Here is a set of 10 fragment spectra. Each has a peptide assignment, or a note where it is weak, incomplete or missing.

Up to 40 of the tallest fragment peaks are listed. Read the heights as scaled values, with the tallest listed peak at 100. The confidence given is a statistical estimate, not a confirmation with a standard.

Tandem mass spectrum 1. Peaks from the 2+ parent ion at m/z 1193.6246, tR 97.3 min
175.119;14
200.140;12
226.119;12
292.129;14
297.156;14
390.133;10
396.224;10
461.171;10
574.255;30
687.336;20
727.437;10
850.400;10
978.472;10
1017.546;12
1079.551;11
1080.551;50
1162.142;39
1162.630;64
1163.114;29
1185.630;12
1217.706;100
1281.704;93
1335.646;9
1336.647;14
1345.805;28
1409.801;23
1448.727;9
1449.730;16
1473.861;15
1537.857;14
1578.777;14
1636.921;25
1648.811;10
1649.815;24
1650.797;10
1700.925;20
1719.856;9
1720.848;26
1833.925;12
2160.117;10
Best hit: NLPAGTLAAQLQETFGHFGSLGR as its M+1 isotope
Reliability: very weak, 25%
Also possible: NLPAGTLAAQ[+0.9840]LQETFGHFGSLGR, very weak, 10%; NLPAGTLAAQLQ[+0.9840]ETFGHFGSLGR, very weak, 10%
Ions assigned, assuming the first: 175.119 y1, 200.140 a2, 396.224 b4, 1079.551 y21 2+, 1335.646 y12, 1336.647 y12 iso1, 1448.727 y13, 1449.730 y13 iso1

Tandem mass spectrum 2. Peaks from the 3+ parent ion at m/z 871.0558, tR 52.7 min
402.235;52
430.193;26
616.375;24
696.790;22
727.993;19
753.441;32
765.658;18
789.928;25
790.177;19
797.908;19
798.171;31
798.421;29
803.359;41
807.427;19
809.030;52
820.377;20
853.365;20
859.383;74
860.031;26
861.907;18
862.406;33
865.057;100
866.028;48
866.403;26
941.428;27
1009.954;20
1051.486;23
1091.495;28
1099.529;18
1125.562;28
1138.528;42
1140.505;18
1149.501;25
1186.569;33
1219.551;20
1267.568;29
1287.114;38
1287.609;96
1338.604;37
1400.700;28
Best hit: not identified

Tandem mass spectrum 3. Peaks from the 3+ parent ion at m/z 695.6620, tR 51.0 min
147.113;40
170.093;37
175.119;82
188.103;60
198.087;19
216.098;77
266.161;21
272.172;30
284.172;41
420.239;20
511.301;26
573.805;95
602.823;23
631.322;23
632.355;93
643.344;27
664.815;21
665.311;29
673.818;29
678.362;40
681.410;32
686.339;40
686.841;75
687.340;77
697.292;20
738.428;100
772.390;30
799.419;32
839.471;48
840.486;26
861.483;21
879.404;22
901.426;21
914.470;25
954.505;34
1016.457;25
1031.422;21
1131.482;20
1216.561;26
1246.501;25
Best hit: [+57.0215]-SAIKDAEEDDDTGGINLHK
Reliability: moderate, 70%
Also possible: n/a
Ions assigned: 147.113 y1, 188.103 a2, 198.087 b2-H2O, 216.098 b2, 266.161 y2-H2O, 284.172 y2, 420.239 y8 2+, 511.301 y4, 643.344 b6, 681.410 y6, 738.428 y7, 772.390 b7, 839.471 y8, 901.426 b8, 954.505 y9, 1016.457 b9, 1131.482 b10, 1246.501 b11

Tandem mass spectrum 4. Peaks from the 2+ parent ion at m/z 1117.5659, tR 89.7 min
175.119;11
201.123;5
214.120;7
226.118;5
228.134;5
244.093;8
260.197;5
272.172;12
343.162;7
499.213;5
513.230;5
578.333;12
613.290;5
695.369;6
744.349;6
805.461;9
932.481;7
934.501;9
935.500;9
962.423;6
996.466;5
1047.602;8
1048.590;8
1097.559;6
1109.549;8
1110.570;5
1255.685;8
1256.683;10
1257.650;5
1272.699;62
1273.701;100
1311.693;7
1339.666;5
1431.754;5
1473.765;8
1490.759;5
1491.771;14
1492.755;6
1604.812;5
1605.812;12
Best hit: VNESSLNW[+31.9898]PQLENIGNFIK
Reliability: strong, 90%
Also possible: n/a
Precursor mass error: +7.0 ppm
Backbone bonds with an ion: 9 of 18
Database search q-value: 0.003
From protein: Calponin-3 (CNN3, Q15417)
Protein's organism: Homo sapiens
Order not shown by the fragments: V1-N2, S4-L6, P9-L11, N13-I14, G15-F17, I18-K19
Ions assigned: 214.120 b2, 260.197 y2, 343.162 b3, 499.213 b5-H2O, 578.333 y5, 613.290 b6-NH3, 744.349 b7, 805.461 y7, 934.501 y8, 935.500 y8 iso1, 962.423 b8, 1255.685 y11-NH3, 1256.683 y11-NH3 iso1, 1272.699 y11, 1490.759 y12, 1604.812 y13

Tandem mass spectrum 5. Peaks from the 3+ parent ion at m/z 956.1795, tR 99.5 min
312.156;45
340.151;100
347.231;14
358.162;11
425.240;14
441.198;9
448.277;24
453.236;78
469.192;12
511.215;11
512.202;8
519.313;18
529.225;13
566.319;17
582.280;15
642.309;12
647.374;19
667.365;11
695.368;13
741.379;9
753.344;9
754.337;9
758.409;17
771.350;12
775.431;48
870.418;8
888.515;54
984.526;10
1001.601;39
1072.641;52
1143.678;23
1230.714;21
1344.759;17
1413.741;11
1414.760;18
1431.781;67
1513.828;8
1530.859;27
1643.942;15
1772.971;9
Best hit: D[-18.0106]ELILEGNDIELVSNSAALIQQATTVK
Reliability: weak, 60%
Also possible: DE[-18.0106]LILEGNDIELVSNSAALIQQATTVK, very weak, 25%
Localization is not certain.
From protein: Large ribosomal subunit protein uL6 (RPL9, P32969)
Protein's organism: Homo sapiens
Ions assigned, assuming the first: 312.156 a3, 340.151 b3, 347.231 y3, 358.162 internal DIE, 425.240 a4, 448.277 y4, 453.236 b4, 519.313 y5, 566.319 b5, 647.374 y6, 667.365 a6, 695.368 b6, 758.409 y7-NH3, 775.431 y7, 888.515 y8, 1001.601 y9, 1072.641 y10, 1143.678 y11, 1230.714 y12, 1344.759 y13, 1414.760 y14-NH3, 1431.781 y14, 1513.828 y15-NH3, 1530.859 y15, 1643.942 y16, 1772.971 y17

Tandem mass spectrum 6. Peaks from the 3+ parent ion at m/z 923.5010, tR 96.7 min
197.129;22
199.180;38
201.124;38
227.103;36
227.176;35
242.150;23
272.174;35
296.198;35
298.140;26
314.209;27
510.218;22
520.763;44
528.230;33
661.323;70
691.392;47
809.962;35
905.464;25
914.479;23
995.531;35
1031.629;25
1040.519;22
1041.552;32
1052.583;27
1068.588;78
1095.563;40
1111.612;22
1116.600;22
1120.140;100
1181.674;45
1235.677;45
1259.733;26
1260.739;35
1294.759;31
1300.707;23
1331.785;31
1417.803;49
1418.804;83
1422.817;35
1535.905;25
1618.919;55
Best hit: APETEPIDVAAHLQLLGESLSLIGHR as its M+2 isotope
Reliability: strong, 90%
Also possible: n/a
Backbone bonds with an ion: 7 of 25
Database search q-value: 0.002
From protein: HMG domain-containing protein 4 (HMGXB4, Q9UGU5)
Protein's organism: Homo sapiens
Order not shown by the fragments: A1-E3, T4-E5, P6-H12, G17-R26
Ions assigned: 242.150 internal VAA, 296.198 internal LSL-H2O, 298.140 b3, 314.209 internal LSL, 510.218 b5-H2O, 528.230 b5, 1068.588 y10, 1120.140 y21 2+, 1181.674 y11, 1294.759 y12, 1422.817 y13, 1535.905 y14

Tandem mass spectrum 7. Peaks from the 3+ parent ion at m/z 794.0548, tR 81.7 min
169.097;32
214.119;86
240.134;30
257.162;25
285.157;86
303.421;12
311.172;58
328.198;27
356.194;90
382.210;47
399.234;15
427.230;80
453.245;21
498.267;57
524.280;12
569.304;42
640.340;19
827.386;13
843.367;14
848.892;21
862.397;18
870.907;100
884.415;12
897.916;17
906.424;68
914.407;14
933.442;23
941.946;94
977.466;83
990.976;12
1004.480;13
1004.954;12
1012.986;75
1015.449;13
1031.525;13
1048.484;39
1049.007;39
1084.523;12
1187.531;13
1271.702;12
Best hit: no peptide assigned

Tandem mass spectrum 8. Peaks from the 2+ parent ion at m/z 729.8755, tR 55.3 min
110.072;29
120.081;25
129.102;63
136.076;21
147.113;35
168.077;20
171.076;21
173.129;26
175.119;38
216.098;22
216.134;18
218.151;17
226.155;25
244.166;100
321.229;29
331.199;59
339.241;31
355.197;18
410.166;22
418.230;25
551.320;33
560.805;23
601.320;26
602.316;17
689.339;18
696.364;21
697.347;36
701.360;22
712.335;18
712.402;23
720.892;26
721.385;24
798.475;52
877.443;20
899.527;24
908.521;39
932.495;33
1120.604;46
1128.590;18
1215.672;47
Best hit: [+57.0215]-GTDTQTPAVLSPSK
Reliability: very weak, 35%
Also possible: n/a
Ions assigned: 129.102 y1-H2O, 147.113 y1, 216.098 b2, 216.134 y2-H2O, 331.199 y3, 418.230 y4, 798.475 y8, 899.527 y9

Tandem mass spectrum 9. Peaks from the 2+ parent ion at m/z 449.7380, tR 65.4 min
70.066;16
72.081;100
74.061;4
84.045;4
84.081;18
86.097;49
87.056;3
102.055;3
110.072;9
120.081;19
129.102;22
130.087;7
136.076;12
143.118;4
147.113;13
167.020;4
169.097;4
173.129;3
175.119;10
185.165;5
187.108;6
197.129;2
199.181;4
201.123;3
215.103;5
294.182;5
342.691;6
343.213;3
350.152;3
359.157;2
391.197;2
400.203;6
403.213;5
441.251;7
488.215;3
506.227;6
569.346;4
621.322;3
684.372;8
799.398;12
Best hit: VDDKFFK
Reliability: very strong, 99%
Also possible: n/a
Precursor mass error: +2.0 ppm
Backbone bonds with an ion: 6 of 6
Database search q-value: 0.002
From protein: U3 small nucleolar ribonucleoprotein protein MPP10 (MPHOSPH10, O00566)
Protein's organism: Homo sapiens
Order not shown by the fragments: none
Ions assigned: 72.081 imm. V, 84.081 imm. K-NH3, 120.081 imm. F, 129.102 y1-H2O, 130.087 y1-NH3, 147.113 y1, 187.108 a2, 215.103 b2, 294.182 y2, 342.691 y5 2+, 359.157 internal DDK, 391.197 y6-H2O 2+, 400.203 y6 2+, 441.251 y3, 506.227 internal DDKF, 569.346 y4, 684.372 y5, 799.398 y6

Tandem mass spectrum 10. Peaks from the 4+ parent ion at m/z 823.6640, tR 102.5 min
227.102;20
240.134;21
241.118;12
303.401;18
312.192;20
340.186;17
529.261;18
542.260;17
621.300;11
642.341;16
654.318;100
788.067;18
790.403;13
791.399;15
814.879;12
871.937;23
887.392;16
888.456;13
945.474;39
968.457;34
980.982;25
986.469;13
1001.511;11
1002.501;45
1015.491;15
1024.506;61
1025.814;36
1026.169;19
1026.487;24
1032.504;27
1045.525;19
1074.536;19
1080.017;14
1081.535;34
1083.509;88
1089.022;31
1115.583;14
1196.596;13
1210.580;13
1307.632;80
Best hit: ASLDRPFTNLESAFYSIVGLSSLGAQVPDAK with a calcium ion in place of two protons (+37.947 Da); the site is not settled
Reliability: weak, 40%
Also possible: n/a
Ions assigned: 790.403 y16 2+, 871.937 y17 2+, 888.456 b8, 945.474 y18 2+, 980.982 y19 2+, 1002.501 b9, 1015.491 y20-H2O 2+, 1024.506 y20 2+, 1080.017 y21-H2O 2+, 1089.022 y21 2+, 1115.583 b10

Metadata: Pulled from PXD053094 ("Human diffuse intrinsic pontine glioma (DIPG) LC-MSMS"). The sample was prepared from Homo sapiens. The study examines how H3.3K27M oncohistones drive CREB5/ID1 expression to sustain stem-like states in diffuse intrinsic pontine glioma cells, and how CREB5 cooperates with BRG1. Flag-tag immunoprecipitation coupled with mass spectrometry was used to identify interaction partners of a Flag-tagged bait, compared with an empty-vector control. Sample details: material: anti-Flag immunoprecipitate from whole-cell lysate; extract: Flag affinity pull-down, SDS-PAGE gel bands. enzyme=trypsin. Fragmentation by HCD; spectra measured on Q Exactive HF.